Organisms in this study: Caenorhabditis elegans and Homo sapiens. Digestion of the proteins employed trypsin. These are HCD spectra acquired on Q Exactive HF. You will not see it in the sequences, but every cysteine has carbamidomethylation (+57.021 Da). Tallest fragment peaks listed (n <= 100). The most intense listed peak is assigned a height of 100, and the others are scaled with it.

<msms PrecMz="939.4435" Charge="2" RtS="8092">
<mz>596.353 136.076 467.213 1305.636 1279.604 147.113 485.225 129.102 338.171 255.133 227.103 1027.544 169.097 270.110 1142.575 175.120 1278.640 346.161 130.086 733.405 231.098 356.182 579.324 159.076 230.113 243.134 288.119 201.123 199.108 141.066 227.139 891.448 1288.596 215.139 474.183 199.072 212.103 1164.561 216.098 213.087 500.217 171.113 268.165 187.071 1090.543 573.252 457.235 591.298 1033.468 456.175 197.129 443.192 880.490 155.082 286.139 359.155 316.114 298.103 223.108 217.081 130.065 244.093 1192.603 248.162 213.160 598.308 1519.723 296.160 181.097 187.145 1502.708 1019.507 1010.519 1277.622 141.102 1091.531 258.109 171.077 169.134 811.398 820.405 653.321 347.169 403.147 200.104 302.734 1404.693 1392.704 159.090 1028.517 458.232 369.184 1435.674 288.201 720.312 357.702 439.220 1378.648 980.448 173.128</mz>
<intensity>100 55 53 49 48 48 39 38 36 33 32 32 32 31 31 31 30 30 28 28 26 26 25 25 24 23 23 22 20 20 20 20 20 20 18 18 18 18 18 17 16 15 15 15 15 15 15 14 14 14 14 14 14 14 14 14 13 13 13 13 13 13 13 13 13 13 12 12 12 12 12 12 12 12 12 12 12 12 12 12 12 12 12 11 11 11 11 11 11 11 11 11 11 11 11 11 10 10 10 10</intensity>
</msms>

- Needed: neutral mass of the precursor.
  1876.872 Da, the result of (m/z minus 1.00728) times 2.

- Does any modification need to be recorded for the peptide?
  Nope.

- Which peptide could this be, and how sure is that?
  ASEADVYDFFHPIRPN
Certainty: 0.99

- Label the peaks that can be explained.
  596.353 = y5; 136.076 = Imm-Y; 1305.636 = y10; 1027.544 = y8; 270.110 = b3-H2O; 1142.575 = y9; 733.405 = y6; 579.324 = y5-NH3; 159.076 = b2; 230.113 = y2; 288.119 = b3; 141.066 = b2-H2O; 1288.596 = y10-NH3; 474.183 = b5; 212.103 = y2-H2O; 213.087 = y2-NH3; 573.252 = b6; 456.175 = b5-H2O; 286.139 = internal ADV; 359.155 = b4; 316.114 = internal EAD; 298.103 = internal EAD-H2O; 1519.723 = y12; 1502.708 = y12-NH3; 1010.519 = y8-NH3; 653.321 = y10^2+; 403.147 = internal SEAD; 1404.693 = y11; 369.184 = y3-NH3

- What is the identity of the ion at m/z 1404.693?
  The signal at m/z 1404.693 is annotated y11: the last 11 residues (VYDFFHPIRPN), charge 1+.

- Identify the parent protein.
  RRM domain-containing protein (hrpf-1, Q9BIB7, Caenorhabditis elegans), residues 482 to 497.

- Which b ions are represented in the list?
  b2, b3, b4, b5 and b6.